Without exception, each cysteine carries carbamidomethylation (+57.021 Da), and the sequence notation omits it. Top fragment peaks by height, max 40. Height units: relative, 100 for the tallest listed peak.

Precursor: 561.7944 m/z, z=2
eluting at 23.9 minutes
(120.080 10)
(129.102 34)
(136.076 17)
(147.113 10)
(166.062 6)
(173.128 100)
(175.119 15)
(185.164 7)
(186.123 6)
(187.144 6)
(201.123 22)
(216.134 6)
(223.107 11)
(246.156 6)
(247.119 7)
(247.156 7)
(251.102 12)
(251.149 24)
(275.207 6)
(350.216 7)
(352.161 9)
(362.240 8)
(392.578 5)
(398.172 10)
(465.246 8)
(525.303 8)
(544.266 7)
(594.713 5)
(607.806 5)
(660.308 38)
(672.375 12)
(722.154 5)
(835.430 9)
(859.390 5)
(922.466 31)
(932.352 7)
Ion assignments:
- 147.113: y1+
- 275.207: y2+
- 362.240: y3+
- 525.303: y4+
- 672.375: y5+
- 835.430: y6+
- 922.466: y7+
- 201.123: b2+
- 129.102: y1-H2O+
- 173.128: a2+
- 216.134: internal SK
- 223.107: internal SY-CO
- 251.102: internal SY
- 398.172: internal SYF
- 120.080: imm. F
- 136.076: imm. Y
Candidates, best first: {"SLSYFYSKK": 0.99}
Modifications: none
Molecular formula: C54H79N11O15
Monoisotopic mass: 1121.5757 Da
Error: -1.3 ppm
Share of listed intensity explained: 62%
Cleavages seen: 7 of 8
Neutral mass: 1121.574 Da
Order taken from the database: S1-L2

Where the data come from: Recorded for this sample: organism: Plasmodium falciparum. Protease for the digest: trypsin. Fragmentation used: HCD.